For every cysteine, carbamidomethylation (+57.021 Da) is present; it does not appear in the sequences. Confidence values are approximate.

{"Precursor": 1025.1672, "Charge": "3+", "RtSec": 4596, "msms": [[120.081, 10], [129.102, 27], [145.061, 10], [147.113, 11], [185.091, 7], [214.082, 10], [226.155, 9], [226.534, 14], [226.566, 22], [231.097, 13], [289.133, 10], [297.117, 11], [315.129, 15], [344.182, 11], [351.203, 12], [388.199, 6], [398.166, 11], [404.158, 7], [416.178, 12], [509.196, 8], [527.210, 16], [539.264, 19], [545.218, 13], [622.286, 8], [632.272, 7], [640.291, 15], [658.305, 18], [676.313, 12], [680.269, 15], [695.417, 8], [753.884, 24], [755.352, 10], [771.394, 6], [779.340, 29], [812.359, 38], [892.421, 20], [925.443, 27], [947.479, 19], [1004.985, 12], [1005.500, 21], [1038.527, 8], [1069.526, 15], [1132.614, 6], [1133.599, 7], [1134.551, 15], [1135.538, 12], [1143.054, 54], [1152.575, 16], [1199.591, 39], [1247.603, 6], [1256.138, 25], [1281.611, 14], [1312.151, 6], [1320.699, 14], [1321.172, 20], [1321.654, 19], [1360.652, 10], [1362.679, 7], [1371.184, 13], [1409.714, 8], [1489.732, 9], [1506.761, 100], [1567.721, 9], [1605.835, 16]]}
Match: GSSTTELIFEDCKVPKENLLGSEGMGFK - 99%
Modified residues: only the fixed ones; Chemical formula: C133H213N33O46S2; Error: +0.4 ppm; Bonds covered: 19 of 27; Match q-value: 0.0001; Source protein: Acyl-CoA dehydrogenase (Ferpe_1160, H9UCL6); Position in protein: 206-233; Species: Fervidobacterium pennivorans; Neutral mass: 3072.480 Da; Residues the ladder does not order: G1-S2, S3-T4, T5-E6, C12-K13, G21-E23, G24-M25, G26-F27
Peaks accounted for: immonium F = 120.081, y1-18 = 129.102, b2 = 145.061, y1 = 147.113, b3-18 = 214.082, int. PK = 226.155, int. TE = 231.097, int. CK = 289.133, b4-18 = 315.129, int. TEL = 344.182, y3 = 351.203, int. CKV = 388.199, y8-17^2 = 398.166, int. DCK = 404.158, b5-18 = 416.178, y5 = 539.264, b6-18 = 545.218, b7-18 = 658.305, b7 = 676.313, y14^2 = 753.884, b8-18 = 771.394, y8 = 812.359, y9 = 925.443, y17^2 = 947.479, y18^2 = 1004.985, y10 = 1038.527, y19^2 = 1069.526, y11-18 = 1134.551, y11-17 = 1135.538, y20^2 = 1143.054, y11 = 1152.575, y21^2 = 1199.591, y22^2 = 1256.138, y12 = 1281.611, y23-17^2 = 1312.151, y24-17^2 = 1362.679, y24^2 = 1371.184, y13 = 1409.714, y14-17 = 1489.732, y14 = 1506.761, b14 = 1567.721, y15 = 1605.835

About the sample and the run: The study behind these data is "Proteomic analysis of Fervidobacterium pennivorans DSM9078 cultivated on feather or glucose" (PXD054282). This sample is of Fervidobacterium pennivorans DSM 9078 origin. Conditions of this sample: strain: DSM 9078; genome: CP003260. Digestion of the proteins employed trypsin. Instrument of acquisition: Orbitrap Exploris 480.